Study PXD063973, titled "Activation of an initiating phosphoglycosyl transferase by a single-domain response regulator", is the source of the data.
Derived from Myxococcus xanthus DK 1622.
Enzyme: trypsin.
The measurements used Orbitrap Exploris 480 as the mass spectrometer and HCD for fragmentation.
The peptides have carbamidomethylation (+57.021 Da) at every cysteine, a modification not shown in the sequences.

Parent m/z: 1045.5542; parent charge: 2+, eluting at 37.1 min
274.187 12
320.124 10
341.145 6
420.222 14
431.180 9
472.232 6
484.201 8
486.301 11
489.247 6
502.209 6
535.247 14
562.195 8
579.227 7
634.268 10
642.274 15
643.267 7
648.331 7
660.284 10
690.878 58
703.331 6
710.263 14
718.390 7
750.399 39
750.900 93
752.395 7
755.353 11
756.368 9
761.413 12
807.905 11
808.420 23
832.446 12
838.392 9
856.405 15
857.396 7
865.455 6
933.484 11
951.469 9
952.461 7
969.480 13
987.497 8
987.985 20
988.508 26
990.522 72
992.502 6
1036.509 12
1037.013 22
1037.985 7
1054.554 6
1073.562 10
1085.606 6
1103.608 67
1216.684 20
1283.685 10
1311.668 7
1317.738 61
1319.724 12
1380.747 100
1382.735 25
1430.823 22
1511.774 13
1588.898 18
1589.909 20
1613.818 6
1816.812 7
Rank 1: ATEEAGTLTIIGTALIDTGSR
ID confidence: 0.99
Theoretical neutral mass: 2089.0903 Da; Mass error: +1.7 ppm; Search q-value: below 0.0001; Source protein: Transcription termination factor Rho (rho, Q1D9H4); Protein's organism: Myxococcus xanthus; Measured neutral mass: 2089.094 Da; Residues the ladder does not order: A1-E4, G6-T7, T18-R21
Fragment ions: 990.522 [y10], 1103.608 [y11], 1317.738 [y13], 1430.823 [y14], 1216.684 [y12], 1589.909 [y16 iso1], 1588.898 [y16], 856.405 [b9-H2O], 642.274 [b7-H2O], 535.247 [y5], 420.222 [y4], 969.480 [b10-H2O], 832.446 [y8], 761.413 [y7], 755.353 [b8-H2O], 933.484 [y9], 660.284 [b7], 431.180 [b4], 484.201 [b5-H2O], 987.497 [b10], 648.331 [y6], 1311.668 [b14-H2O], 502.209 [b5], 1085.606 [y11-H2O]
Another precursor seems to contribute: GDFMQMPPLGTLVVDEQGR, 2+, precursor 1045.50. Ions: 320.124 [b3], 579.227 [b5], 710.263 [b6], 1073.562 [y10], 1380.747 [y13]